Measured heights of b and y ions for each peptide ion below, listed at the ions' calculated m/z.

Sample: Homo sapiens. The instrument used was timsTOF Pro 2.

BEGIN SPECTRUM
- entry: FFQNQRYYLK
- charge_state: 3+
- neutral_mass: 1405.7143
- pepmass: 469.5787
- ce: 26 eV
[630.330, 100] y9^2+
[556.796, 81] y8^2+
[492.767, 52] y7^2+
[630.812, 36] b9^2+
[260.197, 20] y2
[984.526, 18] y7
[870.483, 17] y6
[586.324, 16] y4
[295.144, 15] b2
[423.260, 15] y3
[742.425, 15] y5
[435.745, 14] y6^2+
[492.738, 13] b7^2+
[984.469, 10] b7
[821.405, 10] b6
[1147.532, 8] b8
END SPECTRUM

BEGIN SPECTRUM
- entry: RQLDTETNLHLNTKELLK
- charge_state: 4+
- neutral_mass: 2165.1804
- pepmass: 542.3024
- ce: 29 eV
[513.278, 100] b4
[776.938, 55] y13^2+
[712.417, 42] y12^2+
[614.326, 42] b5
[958.593, 30] y8
[502.324, 29] y4
[661.893, 28] y11^2+
[884.976, 24] y15^2+
[398.251, 24] b3
[844.416, 24] b7
[743.368, 22] b6
[1095.652, 21] y9
[827.462, 21] y14^2+
[958.459, 20] b8
END SPECTRUM

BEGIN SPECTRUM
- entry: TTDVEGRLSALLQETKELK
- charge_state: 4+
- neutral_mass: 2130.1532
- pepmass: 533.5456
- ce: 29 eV
[515.762, 100] b10^2+
[389.239, 91] y3
[872.447, 87] b8
[551.329, 58] y9^2+
[618.382, 49] y5
[875.483, 40] y7
[747.425, 39] y6
[857.989, 37] y15^2+
[517.334, 22] y4
END SPECTRUM

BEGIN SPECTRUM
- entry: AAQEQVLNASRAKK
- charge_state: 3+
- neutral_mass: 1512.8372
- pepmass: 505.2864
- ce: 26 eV
[622.359, 100] y11^2+
[686.389, 90] y12^2+
[774.458, 83] y7
[557.838, 75] y10^2+
[721.907, 65] y13^2+
[493.809, 46] y9^2+
[660.415, 43] y6
[887.542, 39] y8
[400.183, 13] b4
END SPECTRUM

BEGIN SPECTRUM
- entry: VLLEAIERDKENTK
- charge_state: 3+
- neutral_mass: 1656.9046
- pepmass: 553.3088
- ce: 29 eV
[723.383, 100] y12^2+
[666.841, 43] y11^2+
[779.925, 33] y13^2+
[510.259, 20] y8^2+
[213.160, 17] b2
[602.320, 17] y10^2+
[445.738, 16] y7^2+
[734.368, 15] y6
[566.801, 14] y9^2+
[520.293, 13] b9^2+
[326.244, 13] b3
[1203.633, 1] y10
END SPECTRUM

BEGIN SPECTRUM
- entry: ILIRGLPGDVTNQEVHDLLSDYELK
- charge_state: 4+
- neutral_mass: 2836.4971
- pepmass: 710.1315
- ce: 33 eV
[935.567, 100] b9
[666.346, 82] y11^2+
[902.442, 80] y15^2+
[667.330, 79] y5
[730.867, 76] y12^2+
[851.918, 76] y14^2+
[333.737, 64] b6^2+
[1009.489, 59] y17^2+
[1232.616, 59] y10
[986.037, 58] b18^2+
[552.303, 54] y4
[754.362, 54] y6
[803.452, 51] b15^2+
[553.382, 47] b5
[468.287, 46] b9^2+
[666.466, 44] b6
[1038.000, 38] y18^2+
[1034.636, 34] b10
[1086.526, 32] y19^2+
[951.976, 28] y16^2+
[1095.557, 24] y9
[820.540, 21] b8
[517.821, 13] b10^2+
[867.446, 11] y7
END SPECTRUM

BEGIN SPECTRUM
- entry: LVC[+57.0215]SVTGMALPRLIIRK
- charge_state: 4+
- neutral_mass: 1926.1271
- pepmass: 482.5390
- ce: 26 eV
[540.374, 100] y9^2+
[448.314, 63] y7^2+
[634.405, 59] y11^2+
[460.222, 33] b4
[504.856, 29] y8^2+
[777.979, 29] y14^2+
[373.190, 29] b3
[684.929, 26] y12^2+
[734.463, 24] y13^2+
[605.894, 22] y10^2+
[416.298, 21] y3
[213.160, 19] b2
[642.466, 18] y5
END SPECTRUM

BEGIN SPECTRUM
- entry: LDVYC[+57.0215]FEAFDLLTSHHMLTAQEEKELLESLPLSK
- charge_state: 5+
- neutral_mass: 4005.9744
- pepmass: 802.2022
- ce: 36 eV
[328.187, 100] b3
[1098.583, 91] y19^2+
[644.398, 90] y6
[999.608, 90] y9
[1260.524, 81] b10
[443.766, 78] y8^2+
[491.250, 76] b4
[1128.651, 71] y10
[693.398, 67] y12^2+
[444.282, 55] y4
[798.349, 53] b6
[886.524, 53] y8
[998.429, 48] b8
[1385.789, 41] y12
[773.440, 9] y7
END SPECTRUM